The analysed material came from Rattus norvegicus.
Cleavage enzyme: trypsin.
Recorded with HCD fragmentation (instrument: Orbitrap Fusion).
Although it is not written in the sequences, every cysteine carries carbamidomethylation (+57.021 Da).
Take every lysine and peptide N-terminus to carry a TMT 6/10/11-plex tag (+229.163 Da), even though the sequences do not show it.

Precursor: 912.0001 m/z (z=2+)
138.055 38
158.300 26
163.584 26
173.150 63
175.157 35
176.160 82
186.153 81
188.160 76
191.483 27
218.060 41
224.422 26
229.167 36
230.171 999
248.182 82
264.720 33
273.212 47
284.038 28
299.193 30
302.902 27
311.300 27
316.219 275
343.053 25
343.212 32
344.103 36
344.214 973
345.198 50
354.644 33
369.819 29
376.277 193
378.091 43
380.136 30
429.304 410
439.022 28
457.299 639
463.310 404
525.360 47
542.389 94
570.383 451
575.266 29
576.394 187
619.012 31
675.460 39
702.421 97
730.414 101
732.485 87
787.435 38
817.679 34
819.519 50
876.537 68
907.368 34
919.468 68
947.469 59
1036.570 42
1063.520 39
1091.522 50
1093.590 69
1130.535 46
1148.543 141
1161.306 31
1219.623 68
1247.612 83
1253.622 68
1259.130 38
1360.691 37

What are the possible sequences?
NLLCGCGSGVISK
Probability correct: 0.99

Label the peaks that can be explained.
218.06 int. CG
230.17 intact tag
316.22 a1
344.21 b1
376.28 y1
378.09 int. CGC
429.30 a2
457.30 b2
463.31 y2
542.39 a3
570.38 b3
576.39 y3
675.46 y4
702.42 a4
730.41 b4
732.49 y5
787.44 b5
819.52 y6
876.54 y7
919.47 a6
947.47 b6
1036.57 y8
1063.52 a8
1091.52 b8
1093.59 y9
1130.54 b9-H2O
1148.54 b9
1219.62 a10
1247.61 b10
1253.62 y10
1360.69 b11

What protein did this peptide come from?
Mitochondrial thiamine pyrophosphate carrier (Slc25a19, Q6AYL0), residues 219 to 231 (shared; other genes: 1).

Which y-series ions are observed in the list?
y1, y2, y3, y4, y5, y6, y7, y8, y9 and y10.